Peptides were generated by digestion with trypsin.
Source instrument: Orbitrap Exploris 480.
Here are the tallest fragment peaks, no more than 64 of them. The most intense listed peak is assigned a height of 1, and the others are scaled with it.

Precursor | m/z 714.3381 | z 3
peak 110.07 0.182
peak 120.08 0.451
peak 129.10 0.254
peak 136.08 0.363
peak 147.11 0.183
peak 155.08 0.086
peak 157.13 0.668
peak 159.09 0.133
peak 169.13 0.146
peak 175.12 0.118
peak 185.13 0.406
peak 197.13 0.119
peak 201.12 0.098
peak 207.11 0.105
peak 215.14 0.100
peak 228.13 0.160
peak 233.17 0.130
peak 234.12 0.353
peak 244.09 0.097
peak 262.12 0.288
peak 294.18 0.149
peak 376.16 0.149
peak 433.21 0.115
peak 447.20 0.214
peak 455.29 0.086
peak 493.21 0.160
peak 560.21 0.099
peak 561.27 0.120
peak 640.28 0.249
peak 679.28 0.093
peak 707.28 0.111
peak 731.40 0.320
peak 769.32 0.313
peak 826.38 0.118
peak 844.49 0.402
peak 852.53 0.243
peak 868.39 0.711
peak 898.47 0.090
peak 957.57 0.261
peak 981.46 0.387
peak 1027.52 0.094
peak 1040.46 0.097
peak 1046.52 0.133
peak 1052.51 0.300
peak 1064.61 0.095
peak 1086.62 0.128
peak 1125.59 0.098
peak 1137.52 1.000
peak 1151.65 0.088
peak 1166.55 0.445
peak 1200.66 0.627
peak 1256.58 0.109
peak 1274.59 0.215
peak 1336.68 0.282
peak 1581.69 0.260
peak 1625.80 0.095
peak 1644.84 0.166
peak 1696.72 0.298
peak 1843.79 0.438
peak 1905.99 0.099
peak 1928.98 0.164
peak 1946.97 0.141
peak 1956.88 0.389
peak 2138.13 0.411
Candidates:
- AILFDGSYHPVDSNEMAFK, 0.99
PTMs: none
Formula: C97H141N23O30S
Precursor error: -0.5 ppm
Bonds covered: 10 of 18
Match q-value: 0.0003
Residues the ladder does not order: A1-I2, G6-Y8, V11-D12, S13-A17
Ion assignments: y10 at 1137.52; a2 at 157.13; Imm-F at 120.08; y16 at 1843.79; b2 at 185.13; y17 at 1956.88; Imm-Y at 136.08; y15 at 1696.72; y14 at 1581.69; y1-18 at 129.10; y11 at 1274.59; y1 at 147.11; Imm-H at 110.07; y2 at 294.18; y7 at 826.38; internal LFDG at 433.21; y11-18 at 1256.58; y9 at 1040.46